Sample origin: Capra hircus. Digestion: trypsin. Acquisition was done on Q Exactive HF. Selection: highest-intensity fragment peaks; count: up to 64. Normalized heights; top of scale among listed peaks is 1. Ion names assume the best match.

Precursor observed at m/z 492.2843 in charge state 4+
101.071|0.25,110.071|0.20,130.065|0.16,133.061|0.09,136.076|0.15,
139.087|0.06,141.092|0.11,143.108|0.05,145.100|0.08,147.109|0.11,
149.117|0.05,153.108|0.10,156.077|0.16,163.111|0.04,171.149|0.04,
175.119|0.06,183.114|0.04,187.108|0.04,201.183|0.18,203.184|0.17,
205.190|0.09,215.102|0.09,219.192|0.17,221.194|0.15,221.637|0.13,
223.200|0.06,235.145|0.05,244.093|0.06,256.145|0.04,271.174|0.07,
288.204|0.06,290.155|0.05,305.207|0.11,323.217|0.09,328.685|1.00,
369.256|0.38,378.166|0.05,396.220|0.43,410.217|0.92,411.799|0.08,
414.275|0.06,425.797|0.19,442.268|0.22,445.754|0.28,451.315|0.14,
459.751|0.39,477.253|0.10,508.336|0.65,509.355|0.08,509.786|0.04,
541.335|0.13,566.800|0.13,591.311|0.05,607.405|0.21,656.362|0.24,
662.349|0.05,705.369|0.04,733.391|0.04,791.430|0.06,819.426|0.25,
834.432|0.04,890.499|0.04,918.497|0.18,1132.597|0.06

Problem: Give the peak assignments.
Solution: 101.071: imm(Q) | 110.071: imm(H) | 136.076: imm(Y) | 187.108: internal VD-28 | 215.102: internal VD | 221.637: b1^2 | 244.093: internal DQ | 271.174: b2^2 | 328.685: b3^2 | 378.166: internal VDY | 410.217: b4^2 | 414.275: a1 | 442.268: b1 | 451.315: y1 | 459.751: b5^2 | 508.336: y2 | 541.335: b2 | 566.800: b7^2 | 607.405: y3 | 656.362: b3 | 791.430: a4 | 819.426: b4 | 890.499: a5 | 918.497: b5 | 1132.597: b7

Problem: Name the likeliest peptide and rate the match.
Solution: (itraq8)-HVDYVVDQVVGK(itraq8) 99%

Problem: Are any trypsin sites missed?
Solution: Count: 0.

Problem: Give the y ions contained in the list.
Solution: y1, y2 and y3.